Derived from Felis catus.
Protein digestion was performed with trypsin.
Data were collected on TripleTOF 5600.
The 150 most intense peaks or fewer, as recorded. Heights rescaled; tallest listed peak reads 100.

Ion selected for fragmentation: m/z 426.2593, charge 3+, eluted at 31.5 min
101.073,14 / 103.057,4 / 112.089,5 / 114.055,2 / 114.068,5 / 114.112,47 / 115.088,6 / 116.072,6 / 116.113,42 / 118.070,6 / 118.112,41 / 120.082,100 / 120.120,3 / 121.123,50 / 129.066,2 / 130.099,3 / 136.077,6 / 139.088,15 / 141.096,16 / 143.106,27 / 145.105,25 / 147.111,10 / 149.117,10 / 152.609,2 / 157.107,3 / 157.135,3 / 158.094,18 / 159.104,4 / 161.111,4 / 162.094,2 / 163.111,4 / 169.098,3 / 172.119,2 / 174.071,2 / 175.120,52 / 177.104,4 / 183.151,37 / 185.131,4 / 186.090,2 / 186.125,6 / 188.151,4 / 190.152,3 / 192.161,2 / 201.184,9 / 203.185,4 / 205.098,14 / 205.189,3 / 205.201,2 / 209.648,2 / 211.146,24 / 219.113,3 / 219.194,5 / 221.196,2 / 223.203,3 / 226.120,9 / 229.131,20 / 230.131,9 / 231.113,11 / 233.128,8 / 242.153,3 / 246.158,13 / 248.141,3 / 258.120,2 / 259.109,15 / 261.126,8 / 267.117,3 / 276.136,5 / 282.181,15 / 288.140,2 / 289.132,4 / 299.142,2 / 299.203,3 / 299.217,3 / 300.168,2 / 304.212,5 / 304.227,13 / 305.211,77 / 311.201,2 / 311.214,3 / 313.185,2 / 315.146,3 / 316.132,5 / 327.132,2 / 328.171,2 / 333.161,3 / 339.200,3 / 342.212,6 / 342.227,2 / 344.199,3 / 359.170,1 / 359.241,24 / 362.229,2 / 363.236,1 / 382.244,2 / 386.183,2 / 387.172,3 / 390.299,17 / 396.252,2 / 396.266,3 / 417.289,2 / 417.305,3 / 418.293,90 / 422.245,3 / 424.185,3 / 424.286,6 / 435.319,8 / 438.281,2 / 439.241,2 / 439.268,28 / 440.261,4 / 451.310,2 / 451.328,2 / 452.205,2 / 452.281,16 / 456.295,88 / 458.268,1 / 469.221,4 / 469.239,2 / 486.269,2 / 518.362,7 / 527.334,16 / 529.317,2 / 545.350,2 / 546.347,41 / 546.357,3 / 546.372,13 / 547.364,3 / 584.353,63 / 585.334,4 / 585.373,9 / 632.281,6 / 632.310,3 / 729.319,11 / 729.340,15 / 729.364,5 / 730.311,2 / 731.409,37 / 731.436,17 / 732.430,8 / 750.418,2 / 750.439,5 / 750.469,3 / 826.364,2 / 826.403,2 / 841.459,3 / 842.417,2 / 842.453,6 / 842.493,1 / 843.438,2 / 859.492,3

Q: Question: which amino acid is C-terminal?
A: Arginine, symbol R.

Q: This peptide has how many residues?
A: Residues: 9.

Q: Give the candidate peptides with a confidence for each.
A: (itraq8)-IQFGAPLAR
Reliability: confident

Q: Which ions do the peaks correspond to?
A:
| m/z | ion |
|---|---|
| 418.293 | b1 |
| 456.295 | y4 |
| 305.211 | cleaved tag |
| 584.353 | y6 |
| 175.120 | y1 |
| 121.123 | reporter ion |
| 114.112 | reporter ion |
| 116.113 | reporter ion |
| 118.112 | reporter ion |
| 731.409 | y7 |
| 183.151 | int(PL-CO) |
| 439.268 | y4-NH3 |
| 211.146 | int(PL) |
| 359.241 | y3 |
| 229.131 | y2-NH3 |
| 158.094 | y1-NH3 |
| 390.299 | a1 |
| 527.334 | y5 |
| 282.181 | int(APL) |
| 205.098 | int(FG) |
| 246.158 | y2 |
| 226.120 | int(GAP) |
| 732.430 | b4-H2O |
| 518.362 | a2 |
| 342.212 | y3-NH3 |
| 842.453 | y8-NH3 |
| 276.136 | int(QF) |
| 750.439 | b4 |
| 177.104 | int(FG-CO) |
| 185.131 | int(LA) |
| 859.492 | y8 |
| 169.098 | int(AP) |
| 157.135 | int(LA-CO) |
| 120.120 | reporter ion |
| 546.357 | b2 |
| 248.141 | int(QF-CO) |
| 438.281 | y4-H2O |
| 129.066 | int(GA) |

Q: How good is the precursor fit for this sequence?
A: The m/z calculates to 426.2608, so the error is -3.5 ppm.

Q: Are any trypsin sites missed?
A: Zero.

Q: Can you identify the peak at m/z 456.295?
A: The peak at m/z 456.295 belongs to y4, i.e. the last 4 residues (PLAR), charge 1+.